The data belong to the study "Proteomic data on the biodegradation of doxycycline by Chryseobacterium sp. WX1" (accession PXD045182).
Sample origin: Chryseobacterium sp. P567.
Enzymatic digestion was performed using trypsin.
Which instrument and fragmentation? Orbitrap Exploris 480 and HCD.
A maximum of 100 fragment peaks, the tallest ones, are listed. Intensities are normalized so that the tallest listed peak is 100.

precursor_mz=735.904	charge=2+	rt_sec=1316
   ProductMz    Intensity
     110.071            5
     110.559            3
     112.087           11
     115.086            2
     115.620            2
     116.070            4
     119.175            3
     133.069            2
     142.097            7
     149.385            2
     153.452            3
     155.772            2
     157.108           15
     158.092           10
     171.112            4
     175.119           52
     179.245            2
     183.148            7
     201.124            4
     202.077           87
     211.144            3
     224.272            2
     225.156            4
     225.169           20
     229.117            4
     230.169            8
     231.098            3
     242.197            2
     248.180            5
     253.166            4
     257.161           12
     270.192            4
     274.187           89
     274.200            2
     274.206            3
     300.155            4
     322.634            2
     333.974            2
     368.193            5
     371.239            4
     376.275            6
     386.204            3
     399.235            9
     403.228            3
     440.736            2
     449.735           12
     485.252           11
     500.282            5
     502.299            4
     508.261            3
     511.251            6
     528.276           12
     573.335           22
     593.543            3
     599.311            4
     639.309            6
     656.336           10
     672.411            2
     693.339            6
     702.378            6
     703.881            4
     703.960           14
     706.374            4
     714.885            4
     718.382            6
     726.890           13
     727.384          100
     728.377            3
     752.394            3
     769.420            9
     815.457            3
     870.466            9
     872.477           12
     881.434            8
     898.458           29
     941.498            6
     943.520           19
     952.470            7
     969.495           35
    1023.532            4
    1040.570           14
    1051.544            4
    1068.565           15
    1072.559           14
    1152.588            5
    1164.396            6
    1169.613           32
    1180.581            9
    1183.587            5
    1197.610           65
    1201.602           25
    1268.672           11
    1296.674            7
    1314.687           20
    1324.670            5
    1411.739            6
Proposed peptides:
1. RIEEAGLEAVEVR	fairly high, 90%
PTMs: none
Calculated monoisotopic mass: 1469.7838 Da
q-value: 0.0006
Precursor neutral mass: 1469.793 Da
Stretches of unproven order: none
Identified fragments: [(727.384, "precursor-NH3++"), (274.187, "y2"), (1197.610, "b11"), (175.119, "y1"), (969.495, "b9"), (1169.613, "a11"), (898.458, "b8"), (1201.602, "y11"), (573.335, "y5"), (1314.687, "y12"), (943.520, "y9"), (1068.565, "b10"), (157.108, "y1-H2O"), (1072.559, "y10"), (1040.570, "a10"), (726.890, "precursor-H2O++"), (257.161, "y2-NH3"), (449.735, "b8++"), (528.276, "b4"), (872.477, "y8"), (485.252, "b9++"), (112.087, "Imm-R-NH3"), (158.092, "y1-NH3"), (656.336, "b6"), (1180.581, "b11-NH3"), (769.420, "b7"), (399.235, "b3"), (870.466, "a8"), (881.434, "b8-NH3"), (1296.674, "b12"), (952.470, "b9-NH3"), (511.251, "b4-NH3"), (639.309, "b6-NH3"), (702.378, "y6"), (941.498, "a9"), (500.282, "a4"), (1183.587, "y11-H2O"), (201.124, "internal-VE-CO"), (599.311, "b5"), (371.239, "a3"), (502.299, "y4"), (229.117, "internal-VE"), (300.155, "internal-GLE"), (1051.544, "b10-NH3"), (253.166, "b2-NH3"), (171.112, "internal-GL"), (270.192, "b2"), (403.228, "y3"), (815.457, "y7"), (752.394, "b7-NH3"), (386.204, "y3-NH3"), (242.197, "a2")]